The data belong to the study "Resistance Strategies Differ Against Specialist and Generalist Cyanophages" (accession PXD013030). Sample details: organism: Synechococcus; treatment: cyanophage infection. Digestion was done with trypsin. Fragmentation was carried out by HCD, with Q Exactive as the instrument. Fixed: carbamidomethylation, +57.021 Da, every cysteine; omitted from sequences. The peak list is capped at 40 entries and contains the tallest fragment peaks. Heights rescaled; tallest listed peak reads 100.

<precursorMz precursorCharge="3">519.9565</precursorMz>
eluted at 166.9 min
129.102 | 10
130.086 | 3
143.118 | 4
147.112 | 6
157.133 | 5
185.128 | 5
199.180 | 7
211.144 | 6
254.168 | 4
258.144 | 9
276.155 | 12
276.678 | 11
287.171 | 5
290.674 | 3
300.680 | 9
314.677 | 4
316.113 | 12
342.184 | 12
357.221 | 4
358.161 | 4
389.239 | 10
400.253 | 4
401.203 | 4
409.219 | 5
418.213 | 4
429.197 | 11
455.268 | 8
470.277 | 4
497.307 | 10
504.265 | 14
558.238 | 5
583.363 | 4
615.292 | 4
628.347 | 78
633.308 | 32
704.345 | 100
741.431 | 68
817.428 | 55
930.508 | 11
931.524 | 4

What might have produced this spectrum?
TGKPLMIIAEDIEK, 0.99

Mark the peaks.
ion	m/z
y6	704.345
b6	628.347
b7	741.431
y7	817.428
y5	633.308
y4	504.265
int. PLM	342.184
y2	276.155
int. AED	316.113
y8	930.508
int. IAED	429.197
b5	497.307
y3	389.239
y1-H2O	129.102
y2-H2O	258.144
int. PLMI	455.268
int. PL	211.144
y1	147.112
int. IA-CO	157.133
y7²⁺	409.219
int. IA	185.128
b3	287.171
b6²⁺	314.677
int. KPLM	470.277
int. EDI	358.161
y5-H2O	615.292
y1-NH3	130.086

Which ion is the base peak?
For m/z 704.345, the assignment is y6: the last 6 residues (AEDIEK), charge 1+.

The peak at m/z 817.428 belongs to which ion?
For m/z 817.428, the assignment is y7: the last 7 residues (IAEDIEK), charge 1+.

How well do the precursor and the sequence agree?
The calculated value is m/z 519.9567, and the resulting error is -0.5 ppm.

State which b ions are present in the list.
b3, b5, b6 and b7.